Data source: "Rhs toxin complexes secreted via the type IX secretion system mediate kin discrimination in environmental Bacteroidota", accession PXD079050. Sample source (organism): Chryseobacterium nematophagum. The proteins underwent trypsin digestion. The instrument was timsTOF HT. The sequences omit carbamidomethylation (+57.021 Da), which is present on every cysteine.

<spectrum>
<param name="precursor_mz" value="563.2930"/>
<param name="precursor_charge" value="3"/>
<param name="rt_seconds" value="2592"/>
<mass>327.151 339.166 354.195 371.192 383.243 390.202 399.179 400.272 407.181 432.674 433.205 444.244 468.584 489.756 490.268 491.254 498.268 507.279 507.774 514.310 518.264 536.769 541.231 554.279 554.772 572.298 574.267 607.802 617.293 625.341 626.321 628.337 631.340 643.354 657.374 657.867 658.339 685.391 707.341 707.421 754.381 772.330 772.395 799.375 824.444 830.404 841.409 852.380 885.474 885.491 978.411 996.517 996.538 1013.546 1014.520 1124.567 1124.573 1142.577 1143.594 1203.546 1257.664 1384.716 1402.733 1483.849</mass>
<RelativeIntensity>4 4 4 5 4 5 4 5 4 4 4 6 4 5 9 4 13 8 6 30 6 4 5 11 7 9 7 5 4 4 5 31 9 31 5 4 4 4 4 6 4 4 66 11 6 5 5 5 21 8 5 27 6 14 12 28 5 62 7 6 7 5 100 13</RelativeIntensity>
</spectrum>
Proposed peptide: DGIFLEQLEENPKR
P(correct): 99%
Backbone bonds with an ion: 9 of 13 | Neutral mass: 1686.857 Da | Residues the ladder does not order: D1-I3, P12-R14
Peak annotations: {"y11": 1402.733, "y6": 772.395, "y9": 1142.577, "y5": 643.354, "y10++": 628.337, "y4": 514.310, "y9-H2O": 1124.567, "y8-NH3": 996.517, "y7": 885.474, "y8": 1013.546, "y8-H2O++": 498.268, "y8++": 507.279, "int(FLEQ)": 518.264, "y11-H2O": 1384.716, "int(FLE)": 390.202, "y3": 400.272, "int(LEQ)": 371.192, "y5-NH3": 626.321, "b4": 433.205, "y6-H2O": 754.381, "y5-H2O": 625.341, "y3-NH3": 383.243}